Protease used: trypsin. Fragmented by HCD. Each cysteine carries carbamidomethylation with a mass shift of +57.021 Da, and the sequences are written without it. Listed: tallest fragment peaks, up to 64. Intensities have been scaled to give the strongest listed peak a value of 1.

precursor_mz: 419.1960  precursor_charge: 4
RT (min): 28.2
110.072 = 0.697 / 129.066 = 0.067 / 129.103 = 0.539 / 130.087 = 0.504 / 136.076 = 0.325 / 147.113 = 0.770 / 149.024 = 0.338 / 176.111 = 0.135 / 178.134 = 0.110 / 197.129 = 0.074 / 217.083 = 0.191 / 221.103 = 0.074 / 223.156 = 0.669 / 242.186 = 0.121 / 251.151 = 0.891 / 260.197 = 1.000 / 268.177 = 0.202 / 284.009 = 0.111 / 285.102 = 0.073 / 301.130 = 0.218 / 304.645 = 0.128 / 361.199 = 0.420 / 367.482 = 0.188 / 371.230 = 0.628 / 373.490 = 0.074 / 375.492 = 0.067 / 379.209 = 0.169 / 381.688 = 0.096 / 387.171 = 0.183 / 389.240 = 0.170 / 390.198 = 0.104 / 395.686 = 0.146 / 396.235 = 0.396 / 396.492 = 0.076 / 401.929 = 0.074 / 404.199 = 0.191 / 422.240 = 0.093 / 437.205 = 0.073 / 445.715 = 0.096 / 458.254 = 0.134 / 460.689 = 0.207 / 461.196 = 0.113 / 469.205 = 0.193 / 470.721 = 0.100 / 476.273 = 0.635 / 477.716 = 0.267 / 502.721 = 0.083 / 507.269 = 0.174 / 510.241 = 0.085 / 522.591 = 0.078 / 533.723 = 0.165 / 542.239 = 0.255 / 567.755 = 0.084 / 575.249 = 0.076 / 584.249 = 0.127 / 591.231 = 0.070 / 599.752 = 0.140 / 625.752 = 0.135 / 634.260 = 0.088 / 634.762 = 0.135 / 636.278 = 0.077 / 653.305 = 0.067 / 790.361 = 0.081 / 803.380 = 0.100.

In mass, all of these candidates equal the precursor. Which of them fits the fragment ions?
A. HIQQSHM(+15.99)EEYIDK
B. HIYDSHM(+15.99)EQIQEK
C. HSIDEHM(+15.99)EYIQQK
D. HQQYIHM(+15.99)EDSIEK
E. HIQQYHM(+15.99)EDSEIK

E: HIQQYHM(+15.99)EDSEIK. Matched b and y ions stand at 5 for A, 2 for B, 2 for C, 8 for D and 13 for E.

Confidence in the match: 0.99
Ions assigned:
y1: 147.113
y2: 260.197
y3: 389.240
y4: 476.273
y8^2+: 502.721
y9^2+: 584.249
b2: 251.151
b3: 379.209
b4: 507.269
b6^2+: 404.199
b7^2+: 477.716
b8^2+: 542.239
b9^2+: 599.752
y1-18: 129.103
y1-17: 130.087
y2-18: 242.186
y3-18: 371.230
y7-64: 803.380
y8-64^2+: 470.721
y9-18^2+: 575.249
b3-18: 361.199
b5-17: 653.305
b6-17: 790.361
b6-17^2+: 395.686
b7-17^2+: 469.205
b8-17^2+: 533.723
b10-18^2+: 634.260
a2: 223.156
int. SE: 217.083
int. HM(+15.99): 285.102
int. YH: 301.130
imm. H: 110.072
imm. Y: 136.076
b10-18^2+ M+1: 634.762